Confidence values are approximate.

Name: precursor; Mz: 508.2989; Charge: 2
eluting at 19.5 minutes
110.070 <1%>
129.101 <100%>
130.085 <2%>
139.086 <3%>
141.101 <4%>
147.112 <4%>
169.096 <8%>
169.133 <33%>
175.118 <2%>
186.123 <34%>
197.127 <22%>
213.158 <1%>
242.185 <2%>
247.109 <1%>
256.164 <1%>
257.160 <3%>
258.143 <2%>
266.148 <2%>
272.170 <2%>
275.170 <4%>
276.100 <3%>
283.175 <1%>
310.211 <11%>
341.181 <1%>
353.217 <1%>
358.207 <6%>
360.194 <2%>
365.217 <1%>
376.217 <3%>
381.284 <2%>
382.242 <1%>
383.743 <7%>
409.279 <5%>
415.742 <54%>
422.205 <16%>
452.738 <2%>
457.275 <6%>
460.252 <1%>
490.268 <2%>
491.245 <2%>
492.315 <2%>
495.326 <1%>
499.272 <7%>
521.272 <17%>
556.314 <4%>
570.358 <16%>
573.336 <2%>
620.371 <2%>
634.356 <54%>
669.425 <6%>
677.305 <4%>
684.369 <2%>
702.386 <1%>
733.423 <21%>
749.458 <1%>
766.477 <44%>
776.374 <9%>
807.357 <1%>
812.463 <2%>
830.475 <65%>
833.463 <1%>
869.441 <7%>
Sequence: GKPVLVM[+15.9949]QK
How sure: 0.99
Bonds covered: 7 of 8 | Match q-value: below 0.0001 | Protein: Cupin 2, conserved barrel domain protein (Fjoh_3737, A5FDH3) | Residues: 127-135 | Protein's organism: Flavobacterium johnsoniae | Order not shown by the fragments: G1-K2
Ions assigned:
129.101: y_1-H2O
130.085: y_1-NH3
147.112: y_1
169.096: b_2-NH3
169.133: int. PV-CO
186.123: b_2
197.127: int. PV
213.158: int. VL
247.109: int. VM[+15.9949]
257.160: y_2-H2O
258.143: y_2-NH3
266.148: b_3-NH3
275.170: y_2
276.100: int. M[+15.9949]Q
283.175: b_3
310.211: int. PVL
358.207: y_3-CH4SO
360.194: int. LVM[+15.9949]
365.217: b_4-NH3
382.242: b_4
383.743: y_7-CH4SO++
409.279: int. PVLV
415.742: y_7++
422.205: y_3
457.275: y_4-CH4SO
495.326: b_5
521.272: y_4
556.314: int. PVLVM[+15.9949]
570.358: y_5-CH4SO
634.356: y_5
669.425: y_6-CH4SO
684.369: int. PVLVM[+15.9949]Q
733.423: y_6
766.477: y_7-CH4SO
830.475: y_7

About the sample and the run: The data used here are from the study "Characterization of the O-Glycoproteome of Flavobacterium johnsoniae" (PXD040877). Organism of origin: Flavobacterium johnsoniae UW101. Recorded for this sample: strain: UW101; material: soluble fraction; extract: SDS-PAGE gel bands, trypsin digest. Digest: trypsin. Source instrument: Orbitrap Fusion Lumos.